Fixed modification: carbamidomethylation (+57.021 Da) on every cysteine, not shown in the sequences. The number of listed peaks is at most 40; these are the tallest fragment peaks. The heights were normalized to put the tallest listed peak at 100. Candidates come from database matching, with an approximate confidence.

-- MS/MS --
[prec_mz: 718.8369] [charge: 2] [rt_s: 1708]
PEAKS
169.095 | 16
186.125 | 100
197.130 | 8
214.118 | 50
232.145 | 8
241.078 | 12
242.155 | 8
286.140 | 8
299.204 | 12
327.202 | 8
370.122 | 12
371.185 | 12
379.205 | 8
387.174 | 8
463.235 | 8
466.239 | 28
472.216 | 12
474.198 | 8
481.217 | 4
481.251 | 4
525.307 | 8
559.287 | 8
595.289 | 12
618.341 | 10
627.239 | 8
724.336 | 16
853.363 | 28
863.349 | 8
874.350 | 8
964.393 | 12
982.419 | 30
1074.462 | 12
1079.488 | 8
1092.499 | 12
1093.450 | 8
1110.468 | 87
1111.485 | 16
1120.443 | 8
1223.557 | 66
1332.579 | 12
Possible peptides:
1) NVIQEEEESFGR (confidence 99%)
Modifications: none
Molecular formula: C60H93N17O24
Calculated monoisotopic mass: 1435.6579 Da
Precursor error: +0.9 ppm
Matched intensity: 66%
Cleavages seen: 8 of 11
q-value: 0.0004
Source protein: Alanine--tRNA ligase (LOC101504191, A0A1S2YJI8)
Position in protein: 418-429
Organism: Cicer arietinum
Fragment annotation:
a2: 186.125
b2: 214.118
a3: 299.204
b3: 327.202
y3: 379.205
y4: 466.239
y5: 595.289
y6: 724.336
y7: 853.363
y8-H2O: 964.393
y8: 982.419
y9-NH3: 1093.450
y9: 1110.468
y10: 1223.557

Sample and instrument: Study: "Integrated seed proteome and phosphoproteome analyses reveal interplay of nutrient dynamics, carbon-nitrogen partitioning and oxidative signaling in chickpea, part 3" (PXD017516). Sample: Cicer arietinum. The protein sample was treated with trypsin for digestion. Tandem mass spectra were obtained on TripleTOF 6600.